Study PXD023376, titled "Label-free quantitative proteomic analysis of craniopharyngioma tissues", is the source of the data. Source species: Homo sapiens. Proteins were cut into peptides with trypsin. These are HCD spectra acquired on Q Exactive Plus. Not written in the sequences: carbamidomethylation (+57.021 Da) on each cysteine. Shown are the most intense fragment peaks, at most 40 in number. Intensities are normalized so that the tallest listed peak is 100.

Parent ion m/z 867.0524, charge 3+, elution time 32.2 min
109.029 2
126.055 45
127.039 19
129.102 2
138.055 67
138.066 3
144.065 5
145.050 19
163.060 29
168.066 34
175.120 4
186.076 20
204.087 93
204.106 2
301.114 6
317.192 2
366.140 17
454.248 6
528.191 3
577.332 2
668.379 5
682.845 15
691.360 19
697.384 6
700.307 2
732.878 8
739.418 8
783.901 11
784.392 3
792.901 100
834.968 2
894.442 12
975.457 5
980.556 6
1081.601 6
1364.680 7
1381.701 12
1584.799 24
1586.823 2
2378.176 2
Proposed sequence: DN(HexNAc2Hex5)ATLQATLHAAR picked at isotope +1
Conf.: 0.90
Elemental formula: C103H172N22O55; Intensity explained: 72%; Measured neutral mass: 2598.135 Da (M+1 peak); Residues whose order the peaks leave open: D1-A3, L5-Q6, T8-L9
Fragment assignments: y_1 at 175.120, y_3 at 317.192, y_4 at 454.248, y_6 at 668.379, y_7 at 739.418, y_9 at 980.556, y_10 at 1081.601, b_3 at 301.114, HexNAc fragment oxonium at 138.055, HexNAc fragment oxonium at 144.065, HexNAc-2H2O oxonium at 168.066, HexNAc-H2O oxonium at 186.076, HexNAc oxonium at 204.087, HexHexNAc oxonium at 366.140, Hex2HexNAc oxonium at 528.191, Y0(2+) at 691.360, Y1(2+) at 792.901, Y2(2+) at 894.442, Y3(2+) at 975.457, Y0 at 1381.701, Y1 at 1584.799